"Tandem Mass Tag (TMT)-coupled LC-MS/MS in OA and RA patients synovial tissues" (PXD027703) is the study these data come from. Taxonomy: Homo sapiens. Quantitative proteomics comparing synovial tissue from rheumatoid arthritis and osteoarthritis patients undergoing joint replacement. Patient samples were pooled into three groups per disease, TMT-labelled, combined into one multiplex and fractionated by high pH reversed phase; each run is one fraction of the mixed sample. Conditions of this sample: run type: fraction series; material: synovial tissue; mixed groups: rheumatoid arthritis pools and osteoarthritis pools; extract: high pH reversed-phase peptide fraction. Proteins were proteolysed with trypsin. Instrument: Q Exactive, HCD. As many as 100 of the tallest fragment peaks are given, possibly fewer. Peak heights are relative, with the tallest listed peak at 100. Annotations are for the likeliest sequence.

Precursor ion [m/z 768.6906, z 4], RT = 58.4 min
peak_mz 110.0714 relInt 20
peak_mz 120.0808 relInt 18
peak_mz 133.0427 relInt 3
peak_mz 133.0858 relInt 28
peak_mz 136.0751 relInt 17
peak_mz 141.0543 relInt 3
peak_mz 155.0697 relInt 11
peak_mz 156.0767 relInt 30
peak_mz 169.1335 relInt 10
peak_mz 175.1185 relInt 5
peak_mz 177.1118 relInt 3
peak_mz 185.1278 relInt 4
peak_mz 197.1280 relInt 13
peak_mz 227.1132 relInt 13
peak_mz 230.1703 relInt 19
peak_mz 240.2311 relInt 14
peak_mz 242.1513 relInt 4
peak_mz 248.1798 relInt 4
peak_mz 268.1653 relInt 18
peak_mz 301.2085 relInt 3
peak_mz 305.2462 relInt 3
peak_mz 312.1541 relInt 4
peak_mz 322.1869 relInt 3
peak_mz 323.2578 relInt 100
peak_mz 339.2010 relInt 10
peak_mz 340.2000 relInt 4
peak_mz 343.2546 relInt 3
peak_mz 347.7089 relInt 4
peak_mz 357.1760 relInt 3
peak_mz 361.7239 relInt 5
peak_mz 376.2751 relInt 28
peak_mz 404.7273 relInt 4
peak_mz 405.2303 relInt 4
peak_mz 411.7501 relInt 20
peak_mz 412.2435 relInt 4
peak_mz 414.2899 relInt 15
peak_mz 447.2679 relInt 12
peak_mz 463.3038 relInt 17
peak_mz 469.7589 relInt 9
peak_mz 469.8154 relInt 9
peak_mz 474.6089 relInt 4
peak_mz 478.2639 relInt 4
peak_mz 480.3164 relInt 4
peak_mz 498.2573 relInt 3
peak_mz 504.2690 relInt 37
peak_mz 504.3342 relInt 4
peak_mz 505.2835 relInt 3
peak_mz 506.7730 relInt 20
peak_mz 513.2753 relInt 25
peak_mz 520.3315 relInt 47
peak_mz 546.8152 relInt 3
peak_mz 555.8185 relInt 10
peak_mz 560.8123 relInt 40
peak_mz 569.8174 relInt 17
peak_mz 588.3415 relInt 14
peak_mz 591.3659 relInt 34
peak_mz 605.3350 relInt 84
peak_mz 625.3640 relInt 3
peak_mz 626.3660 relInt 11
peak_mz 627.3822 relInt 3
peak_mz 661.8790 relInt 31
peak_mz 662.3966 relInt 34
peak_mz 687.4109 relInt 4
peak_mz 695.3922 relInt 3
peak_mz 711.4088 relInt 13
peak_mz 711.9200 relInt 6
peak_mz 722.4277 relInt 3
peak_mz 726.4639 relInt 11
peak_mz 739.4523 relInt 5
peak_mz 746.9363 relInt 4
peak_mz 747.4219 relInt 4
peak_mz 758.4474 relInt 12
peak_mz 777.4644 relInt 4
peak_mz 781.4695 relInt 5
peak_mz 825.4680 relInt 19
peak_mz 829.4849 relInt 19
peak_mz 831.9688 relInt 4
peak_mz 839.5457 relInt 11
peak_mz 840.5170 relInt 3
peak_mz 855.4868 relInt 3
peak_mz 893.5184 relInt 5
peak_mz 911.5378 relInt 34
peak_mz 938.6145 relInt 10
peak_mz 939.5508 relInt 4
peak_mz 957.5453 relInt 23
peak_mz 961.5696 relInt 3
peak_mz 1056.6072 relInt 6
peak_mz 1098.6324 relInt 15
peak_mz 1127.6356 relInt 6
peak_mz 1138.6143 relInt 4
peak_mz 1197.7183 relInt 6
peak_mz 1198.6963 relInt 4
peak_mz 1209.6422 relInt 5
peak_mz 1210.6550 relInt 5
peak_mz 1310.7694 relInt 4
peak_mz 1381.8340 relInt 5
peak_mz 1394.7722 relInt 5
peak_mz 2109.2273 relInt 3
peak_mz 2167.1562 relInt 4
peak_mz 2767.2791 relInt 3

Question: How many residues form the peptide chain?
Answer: 26 amino acid residues.

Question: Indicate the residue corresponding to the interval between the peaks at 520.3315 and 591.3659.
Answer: Measured gap 71.0344 versus residue mass 71.0371: a match to alanine (A).

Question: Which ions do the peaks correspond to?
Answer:
376.2751  y1 +K[+229.1629]
463.3038  y2 +S
520.3315  y3 +G
591.3659  y4 +A
662.3966  y5 +A
825.4680  y6 +Y
555.8185  y9^2 +TAL
343.2546  b1 +[+229.1629]-L
480.3164  b2 +H
722.4277  b4 +LE
361.7239  b4^2
412.2435  b5^2 +T
469.7589  b6^2 +D
513.2753  b7^2 +S
1138.6143  b8 +L
569.8174  b8^2
605.3350  b9^2 +A
661.8790  b10^2 +L
711.4088  b11^2 +V
746.9363  b12^2 +A
831.9688  b14^2 +LG
404.7273  y6-NH3^2
546.8152  y9-H2O^2
504.2690  b7-H2O^2
560.8123  b8-H2O^2
185.1278  int. LA
242.1513  int. ALG
357.1760  int. GALD
110.0714  imm H
136.0751  imm Y
230.1703  intact tag

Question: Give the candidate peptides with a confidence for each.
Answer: [+229.1629]-LHLETDSLALVALGALDTALYAAGSK[+229.1629] (0.99)

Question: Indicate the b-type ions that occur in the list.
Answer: b1, b2, b4, b5, b6, b7, b8, b9, b10, b11, b12 and b14.

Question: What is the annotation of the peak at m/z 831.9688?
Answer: The ion at m/z 831.9688 is b14^2, corresponding to the first 14 residues (LHLETDSLALVALG), charge 2+.

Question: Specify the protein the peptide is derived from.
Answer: Complement C4-A (C4A, P0C0L4), residues 589 to 614; number of other genes with the same peptide: 1.